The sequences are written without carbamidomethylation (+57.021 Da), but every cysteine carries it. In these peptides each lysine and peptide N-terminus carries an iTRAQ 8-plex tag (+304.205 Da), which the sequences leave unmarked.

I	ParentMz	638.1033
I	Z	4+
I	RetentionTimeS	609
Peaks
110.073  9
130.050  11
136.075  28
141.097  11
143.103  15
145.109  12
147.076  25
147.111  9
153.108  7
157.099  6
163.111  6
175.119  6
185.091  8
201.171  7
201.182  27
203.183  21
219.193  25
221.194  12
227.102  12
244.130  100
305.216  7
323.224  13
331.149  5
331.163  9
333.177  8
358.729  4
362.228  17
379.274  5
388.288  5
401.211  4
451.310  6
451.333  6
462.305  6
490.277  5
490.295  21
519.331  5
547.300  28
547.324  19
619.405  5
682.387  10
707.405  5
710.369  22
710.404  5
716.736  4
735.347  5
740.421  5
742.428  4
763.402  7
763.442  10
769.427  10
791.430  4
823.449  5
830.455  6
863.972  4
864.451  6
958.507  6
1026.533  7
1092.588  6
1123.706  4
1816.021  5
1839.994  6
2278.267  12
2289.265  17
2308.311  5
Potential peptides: {"GQGYLSDKKEEASPQ": 0.99}
Theoretical neutral mass: 2548.3901 Da; Mass error: -2.4 ppm; Bonds covered: 11 of 14; Protein match: Mitochondrial pyruvate carrier (Ahy_A09g041939, A0A444XUQ3); Residues: 94-108; Observed mass: 2548.384 Da; Stretches of unproven order: D7-K8, K9-E11
Assigned peaks: 130.050 -> y1-NH3+, 136.075 -> imm. Y, 147.076 -> y1+, 185.091 -> int SP, 227.102 -> y2-NH3+, 244.130 -> y2+, 331.163 -> y3+, 362.228 -> b1+, 462.305 -> a2+, 490.295 -> b2+, 547.300 -> y9+++, 547.324 -> b3+, 710.369 -> b4+, 716.736 -> b11+++, 740.421 -> b12+++, 769.427 -> b13+++, 823.449 -> b5+, 863.972 -> y10++, 1092.588 -> y7+, 1839.994 -> y11+, 2289.265 -> b13-NH3+

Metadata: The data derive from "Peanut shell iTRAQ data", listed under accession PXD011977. Organism: Arachis hypogaea. Experimental condition: run type: fraction series; material: shell; extract: high-pH reversed-phase peptide fraction; itraq channels: mixed treatment conditions. Digestion protease: trypsin. MS used: TripleTOF 5600.